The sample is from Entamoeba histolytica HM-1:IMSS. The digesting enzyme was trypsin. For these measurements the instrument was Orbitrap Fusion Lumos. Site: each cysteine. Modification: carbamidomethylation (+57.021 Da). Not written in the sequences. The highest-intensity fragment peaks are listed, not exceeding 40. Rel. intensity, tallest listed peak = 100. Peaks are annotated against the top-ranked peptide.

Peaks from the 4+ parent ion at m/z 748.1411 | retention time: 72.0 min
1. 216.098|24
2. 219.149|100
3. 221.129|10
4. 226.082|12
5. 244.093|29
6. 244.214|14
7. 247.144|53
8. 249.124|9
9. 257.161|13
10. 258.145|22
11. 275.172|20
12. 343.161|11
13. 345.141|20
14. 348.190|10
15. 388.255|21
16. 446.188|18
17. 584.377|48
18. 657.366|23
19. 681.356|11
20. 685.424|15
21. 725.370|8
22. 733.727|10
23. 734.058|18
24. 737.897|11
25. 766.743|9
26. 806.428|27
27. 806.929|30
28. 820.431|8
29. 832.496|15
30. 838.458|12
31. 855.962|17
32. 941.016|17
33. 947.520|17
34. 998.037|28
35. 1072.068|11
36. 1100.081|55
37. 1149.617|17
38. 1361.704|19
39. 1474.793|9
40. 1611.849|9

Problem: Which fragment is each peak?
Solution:
a2 219.149
y20(2+) 1100.081
b2 247.144
y5 584.377
y14(2+) M+1 806.929
internal NE 244.093
y18(2+) 998.037
y14(2+) 806.428
internal TN 216.098
y2-NH3 258.145
y3 388.255
internal TNE 345.141
y2 275.172
y12 1361.704
internal TTNE 446.188
y20(3+) M+1 734.058
y21(2+) 1149.617
y8 947.520
y17(2+) 941.016
y15(2+) 855.962
y6 685.424
y7 832.496
y2-H2O 257.161
internal NE-H2O 226.082
y12(2+) 681.356
internal NEV 343.161
y13(2+) 737.897
internal FT-CO 221.129
y20(3+) 733.727
b3 348.190
y21(3+) 766.743
internal FT 249.124
y14 1611.849
y13 1474.793

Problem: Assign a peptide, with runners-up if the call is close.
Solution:
1. VFTTNEVGFNGLVHIGNDKDFTPVIQK: 99%

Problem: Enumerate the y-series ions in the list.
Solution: y2, y3, y5, y6, y7, y8, y12, y13, y14, y15, y17, y18, y20 and y21.

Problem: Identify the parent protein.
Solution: Hydroxylamine reductase, putative (EHI_004600, A0A8U0WP49), residues 319 to 345.

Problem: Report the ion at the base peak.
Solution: m/z 219.149 is identified as a2, representing the first 2 residues (VF), charge 1+, minus CO.

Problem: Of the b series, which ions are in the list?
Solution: b2 and b3.